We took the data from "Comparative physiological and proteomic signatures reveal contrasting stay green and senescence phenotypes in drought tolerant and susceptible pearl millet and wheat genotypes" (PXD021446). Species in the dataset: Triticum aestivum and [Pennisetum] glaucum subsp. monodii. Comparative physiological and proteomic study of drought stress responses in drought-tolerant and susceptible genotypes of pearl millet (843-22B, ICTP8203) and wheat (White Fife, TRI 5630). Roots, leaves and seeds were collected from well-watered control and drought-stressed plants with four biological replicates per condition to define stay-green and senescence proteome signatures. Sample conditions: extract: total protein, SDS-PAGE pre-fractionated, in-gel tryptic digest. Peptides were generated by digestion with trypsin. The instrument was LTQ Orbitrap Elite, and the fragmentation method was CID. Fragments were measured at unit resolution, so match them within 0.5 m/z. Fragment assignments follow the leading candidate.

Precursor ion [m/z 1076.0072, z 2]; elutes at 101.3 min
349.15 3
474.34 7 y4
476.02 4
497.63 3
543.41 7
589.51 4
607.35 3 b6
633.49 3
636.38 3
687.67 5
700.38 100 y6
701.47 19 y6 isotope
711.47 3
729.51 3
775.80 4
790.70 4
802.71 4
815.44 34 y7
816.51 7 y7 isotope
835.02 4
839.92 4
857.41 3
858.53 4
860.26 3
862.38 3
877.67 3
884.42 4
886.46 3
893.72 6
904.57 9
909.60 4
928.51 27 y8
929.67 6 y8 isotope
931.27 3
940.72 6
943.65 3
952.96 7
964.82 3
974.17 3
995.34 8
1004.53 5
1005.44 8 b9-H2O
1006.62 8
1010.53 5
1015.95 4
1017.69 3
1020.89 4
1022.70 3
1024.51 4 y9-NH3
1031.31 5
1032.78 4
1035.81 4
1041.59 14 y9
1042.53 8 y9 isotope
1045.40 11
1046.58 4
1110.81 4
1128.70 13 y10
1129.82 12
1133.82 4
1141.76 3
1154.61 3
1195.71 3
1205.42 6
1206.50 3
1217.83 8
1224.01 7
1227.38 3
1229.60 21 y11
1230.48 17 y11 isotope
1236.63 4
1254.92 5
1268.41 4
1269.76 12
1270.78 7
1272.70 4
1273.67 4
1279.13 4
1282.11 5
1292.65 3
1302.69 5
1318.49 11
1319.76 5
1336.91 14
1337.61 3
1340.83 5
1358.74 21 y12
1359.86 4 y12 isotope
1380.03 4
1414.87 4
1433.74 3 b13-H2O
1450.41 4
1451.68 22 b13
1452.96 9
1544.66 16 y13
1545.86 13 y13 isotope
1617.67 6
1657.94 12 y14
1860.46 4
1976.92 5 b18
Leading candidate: GM[Oxidation]TGMLWETSLLDPEEGIR, 0.50 or GMTGM[Oxidation]LWETSLLDPEEGIR, 0.45